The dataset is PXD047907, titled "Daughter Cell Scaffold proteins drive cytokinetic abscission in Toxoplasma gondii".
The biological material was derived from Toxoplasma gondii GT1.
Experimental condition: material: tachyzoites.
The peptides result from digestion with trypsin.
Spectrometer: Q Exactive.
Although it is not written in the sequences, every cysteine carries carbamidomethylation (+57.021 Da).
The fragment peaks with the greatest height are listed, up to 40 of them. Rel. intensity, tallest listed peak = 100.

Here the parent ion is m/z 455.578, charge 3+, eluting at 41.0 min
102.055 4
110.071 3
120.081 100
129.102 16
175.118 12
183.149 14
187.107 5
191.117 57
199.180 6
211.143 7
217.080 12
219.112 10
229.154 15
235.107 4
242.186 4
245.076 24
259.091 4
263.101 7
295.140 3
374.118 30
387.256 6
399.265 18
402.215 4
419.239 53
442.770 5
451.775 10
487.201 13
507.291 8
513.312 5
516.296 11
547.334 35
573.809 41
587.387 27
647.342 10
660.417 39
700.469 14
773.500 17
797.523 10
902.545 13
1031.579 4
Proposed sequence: AFDEELLKPFR
Confidence in the match: confident, 99%
Calculated monoisotopic mass: 1363.7136 Da | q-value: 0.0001 | Protein match: Glycogen debranching enzyme (TGGT1_226910, S7UWU6) | Protein positions: 360-370 | Neutral mass: 1363.712 Da | Stretches of unproven order: P9-F10
Ions assigned:
102.055	E immonium
120.081	F immonium
175.118	y1
191.117	a2
217.080	int. DE-28
219.112	b2
235.107	int. FD-28
242.186	int. LK
245.076	int. DE
259.091	int. EE
263.101	int. FD
374.118	int. DEE
387.256	y6^2
402.215	y3-17
419.239	y3
442.770	y7-18^2
451.775	y7^2
487.201	int. DEEL
507.291	y8-18^2
516.296	y8^2
547.334	y4
573.809	y9^2
647.342	y10^2
660.417	y5
773.500	y6
902.545	y7
1031.579	y8